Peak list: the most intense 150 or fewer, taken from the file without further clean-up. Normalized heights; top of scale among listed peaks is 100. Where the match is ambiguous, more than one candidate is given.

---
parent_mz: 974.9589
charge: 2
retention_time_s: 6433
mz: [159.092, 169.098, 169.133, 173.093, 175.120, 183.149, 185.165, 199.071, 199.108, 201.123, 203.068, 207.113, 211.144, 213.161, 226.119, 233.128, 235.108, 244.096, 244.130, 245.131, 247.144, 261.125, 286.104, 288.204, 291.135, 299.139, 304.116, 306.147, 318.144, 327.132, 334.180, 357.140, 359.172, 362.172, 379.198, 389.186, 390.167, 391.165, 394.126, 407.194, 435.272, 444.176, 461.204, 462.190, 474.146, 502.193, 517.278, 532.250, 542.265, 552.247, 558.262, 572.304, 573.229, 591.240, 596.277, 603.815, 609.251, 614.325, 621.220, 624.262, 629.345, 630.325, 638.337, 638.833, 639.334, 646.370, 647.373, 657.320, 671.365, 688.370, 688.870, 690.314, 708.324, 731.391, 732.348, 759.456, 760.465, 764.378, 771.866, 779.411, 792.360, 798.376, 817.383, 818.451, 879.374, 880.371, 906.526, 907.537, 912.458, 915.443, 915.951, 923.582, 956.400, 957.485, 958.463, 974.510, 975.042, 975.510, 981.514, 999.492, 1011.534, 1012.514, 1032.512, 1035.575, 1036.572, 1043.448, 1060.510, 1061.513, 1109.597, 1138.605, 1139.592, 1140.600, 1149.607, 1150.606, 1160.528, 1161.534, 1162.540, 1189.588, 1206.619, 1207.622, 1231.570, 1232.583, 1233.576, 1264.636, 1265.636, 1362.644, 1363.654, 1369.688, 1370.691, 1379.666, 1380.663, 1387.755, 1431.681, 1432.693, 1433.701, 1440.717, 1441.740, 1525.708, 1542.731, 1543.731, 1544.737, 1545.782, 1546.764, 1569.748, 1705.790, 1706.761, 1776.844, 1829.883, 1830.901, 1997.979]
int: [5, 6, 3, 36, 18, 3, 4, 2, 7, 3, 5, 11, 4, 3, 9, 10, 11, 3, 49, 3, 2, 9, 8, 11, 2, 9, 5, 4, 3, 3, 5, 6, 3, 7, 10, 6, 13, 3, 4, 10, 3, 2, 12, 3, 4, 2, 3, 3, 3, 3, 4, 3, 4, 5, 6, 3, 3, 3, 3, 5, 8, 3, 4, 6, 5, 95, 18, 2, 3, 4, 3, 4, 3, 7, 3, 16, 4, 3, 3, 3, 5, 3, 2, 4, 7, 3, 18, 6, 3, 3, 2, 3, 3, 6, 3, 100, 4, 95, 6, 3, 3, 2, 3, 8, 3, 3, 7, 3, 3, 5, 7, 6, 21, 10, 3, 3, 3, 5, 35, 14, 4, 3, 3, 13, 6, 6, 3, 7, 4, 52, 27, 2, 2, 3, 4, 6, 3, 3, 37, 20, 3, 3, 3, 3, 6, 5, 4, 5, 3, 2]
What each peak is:
175.120  y1
288.204  y2
435.272  y3
646.370  y5
759.456  y6
906.526  y7
1035.575  y8
1149.607  y9
1264.636  y10
1379.666  y11
1542.731  y12
771.866  y12²⁺
1705.790  y13
1776.844  y14
173.093  b2
244.130  b3
407.194  b4
629.345  y5-NH3
1362.644  y11-NH3
1525.708  y12-NH3
226.119  b3-H2O
389.186  b4-H2O
552.247  b5-H2O
379.198  a4
183.149  internal IP-CO
207.113  internal AY-CO
211.144  internal IP
235.108  internal AY
244.096  internal NE
306.147  internal AAY
359.172  internal PNF
391.165  internal NEF
394.126  internal YN(deam)D
474.146  internal N(deam)DNE
245.131  b3+i
647.373  y5+i
760.465  y6+i
907.537  y7+i
1036.572  y8+i
1150.606  y9+i
1265.636  y10+i
1363.654  y11-NH3+i
1380.663  y11+i
1543.731  y12+i
1544.737  y12+2i
Proposed peptide: TAAYYN(deam)DNEFIPNFIR
Confidence in the match: 99%
Modifications: deamidation on N6
Elemental formula: C90H125N21O28
Monoisotopic mass: 1947.9003 Da
Precursor error: +1.5 ppm
Intensity explained: 47%
Cleavages seen: 13 of 15
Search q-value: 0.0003
Precursor neutral mass: 1947.903 Da

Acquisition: The sample comes from Bombyx mori. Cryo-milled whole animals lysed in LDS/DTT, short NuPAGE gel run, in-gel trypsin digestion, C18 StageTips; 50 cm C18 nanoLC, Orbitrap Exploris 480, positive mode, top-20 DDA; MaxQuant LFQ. Sample details: material: whole animal; time: pupa, day 3 post-pupation; stage: pupa. Proteolysis was carried out with trypsin. The peptide ions were fragmented by HCD; the mass spectrometer was Orbitrap Exploris 480.